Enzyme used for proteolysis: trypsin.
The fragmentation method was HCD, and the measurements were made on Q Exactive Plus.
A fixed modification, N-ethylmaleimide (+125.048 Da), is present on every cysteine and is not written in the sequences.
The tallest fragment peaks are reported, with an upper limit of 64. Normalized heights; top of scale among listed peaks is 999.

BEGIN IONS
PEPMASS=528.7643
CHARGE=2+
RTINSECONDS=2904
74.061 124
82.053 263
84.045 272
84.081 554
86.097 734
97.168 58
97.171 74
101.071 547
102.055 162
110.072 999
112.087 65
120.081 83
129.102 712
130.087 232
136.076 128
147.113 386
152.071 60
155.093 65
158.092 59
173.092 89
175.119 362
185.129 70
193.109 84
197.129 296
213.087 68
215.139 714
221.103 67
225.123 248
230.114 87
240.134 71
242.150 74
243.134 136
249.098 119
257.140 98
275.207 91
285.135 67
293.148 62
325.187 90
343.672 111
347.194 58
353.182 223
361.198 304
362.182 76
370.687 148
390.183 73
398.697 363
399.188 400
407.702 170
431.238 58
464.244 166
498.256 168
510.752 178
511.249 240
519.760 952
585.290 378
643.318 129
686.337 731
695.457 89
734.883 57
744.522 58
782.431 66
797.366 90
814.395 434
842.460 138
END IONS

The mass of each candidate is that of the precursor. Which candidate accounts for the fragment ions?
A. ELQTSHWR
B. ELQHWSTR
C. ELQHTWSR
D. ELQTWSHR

Candidate A: ELQTSHWR.

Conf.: almost certain, 99%
Labelled peaks: immonium H at 110.072 | prec-H2O++ at 519.760 | immonium L/I at 86.097 | y5 at 686.337 | a2 at 215.139 | immonium Q at 101.071 | y6 at 814.395 | y6-NH3++ at 399.188 | y4 at 585.290 | y6-H2O++ at 398.697 | y1 at 175.119 | y2 at 361.198 | immonium E-H2O at 84.045 | b2-H2O at 225.123 | b3-H2O at 353.182 | y6++ at 407.702 | y3 at 498.256 | y7++ at 464.244 | a1 at 102.055 | b2 at 243.134 | immonium T at 74.061 | y5++ at 343.672 | y6-NH3 at 797.366 | internal QT at 230.114 | internal LQ at 242.150 | immonium R-NH3 at 112.087 | y4++ at 293.148 | y1-NH3 at 158.092